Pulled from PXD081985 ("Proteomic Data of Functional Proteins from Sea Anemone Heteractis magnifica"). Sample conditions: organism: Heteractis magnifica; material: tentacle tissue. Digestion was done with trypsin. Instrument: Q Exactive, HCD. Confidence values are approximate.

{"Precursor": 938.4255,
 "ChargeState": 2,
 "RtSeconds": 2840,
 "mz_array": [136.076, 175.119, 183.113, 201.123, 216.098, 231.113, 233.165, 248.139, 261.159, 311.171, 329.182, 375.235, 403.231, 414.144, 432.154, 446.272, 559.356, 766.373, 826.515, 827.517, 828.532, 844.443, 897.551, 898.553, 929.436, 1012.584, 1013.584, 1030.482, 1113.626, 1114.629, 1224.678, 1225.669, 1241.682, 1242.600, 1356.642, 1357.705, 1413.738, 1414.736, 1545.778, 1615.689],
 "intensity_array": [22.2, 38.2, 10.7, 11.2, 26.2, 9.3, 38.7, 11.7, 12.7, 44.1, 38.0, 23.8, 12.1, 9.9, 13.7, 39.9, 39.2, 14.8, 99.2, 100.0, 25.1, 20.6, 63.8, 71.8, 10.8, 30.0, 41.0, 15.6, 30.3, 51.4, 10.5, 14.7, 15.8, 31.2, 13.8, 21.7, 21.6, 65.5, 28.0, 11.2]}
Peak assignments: y1 +R 175.119, y3 +VE 403.231, y6 +FTD 766.373, y7 +Y 929.436, y8 +T 1030.482, y14 1615.689, b2 +FI 261.159, a2 233.165, immonium Y 136.076
Peptide: FIGSDNPDTYFTDVER [probable, 90%]
Mods: none; Chemical formula: C83H118N20O30; Calculated mass: 1874.8323 Da; Measured neutral mass: 1874.836 Da; Order not shown by the fragments: F1-I2, G3-D8, F11-D13, V14-E15